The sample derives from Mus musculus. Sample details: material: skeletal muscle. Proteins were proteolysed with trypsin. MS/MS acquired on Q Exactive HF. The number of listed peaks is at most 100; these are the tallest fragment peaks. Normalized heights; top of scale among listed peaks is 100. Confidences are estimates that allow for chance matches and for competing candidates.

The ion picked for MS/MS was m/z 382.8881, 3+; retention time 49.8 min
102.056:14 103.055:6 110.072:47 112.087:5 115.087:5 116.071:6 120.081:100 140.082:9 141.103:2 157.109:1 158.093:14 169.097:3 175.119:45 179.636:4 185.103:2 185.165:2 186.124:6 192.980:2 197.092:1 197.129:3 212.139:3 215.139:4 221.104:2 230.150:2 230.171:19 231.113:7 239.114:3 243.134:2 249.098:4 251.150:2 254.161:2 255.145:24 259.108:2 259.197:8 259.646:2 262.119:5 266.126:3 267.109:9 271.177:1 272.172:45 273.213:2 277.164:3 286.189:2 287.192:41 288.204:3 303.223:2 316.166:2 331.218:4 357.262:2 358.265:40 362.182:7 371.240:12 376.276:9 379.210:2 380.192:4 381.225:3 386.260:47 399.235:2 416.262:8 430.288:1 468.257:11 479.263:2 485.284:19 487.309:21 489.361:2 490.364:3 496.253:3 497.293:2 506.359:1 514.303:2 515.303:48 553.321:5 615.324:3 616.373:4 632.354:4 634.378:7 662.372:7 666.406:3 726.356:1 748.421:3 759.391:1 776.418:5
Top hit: [TMT6plex]-GVEFNVPR (confident)
Elemental formula: C49[13C]4H84N13[15N]O14
Cleavages seen: 7 of 7
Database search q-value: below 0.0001
Taxon: Mus musculus
Interpreted peaks: 175.119 -> y1, 272.172 -> y2, 371.240 -> y3, 186.124 -> y3++, 485.284 -> y4, 632.354 -> y5, 287.192 -> b1, 386.260 -> b2, 515.303 -> b3, 662.372 -> b4, 776.418 -> b5, 157.109 -> y1-H2O, 158.093 -> y1-NH3, 254.161 -> y2-H2O, 255.145 -> y2-NH3, 468.257 -> y4-NH3, 615.324 -> y5-NH3, 497.293 -> b3-H2O, 759.391 -> b5-NH3, 259.197 -> a1, 358.265 -> a2, 487.309 -> a3, 634.378 -> a4, 748.421 -> a5, 197.129 -> int. VP, 262.119 -> int. FN, 102.056 -> imm(E), 112.087 -> imm(R-NH3), 120.081 -> imm(F), 230.171 -> cleaved tag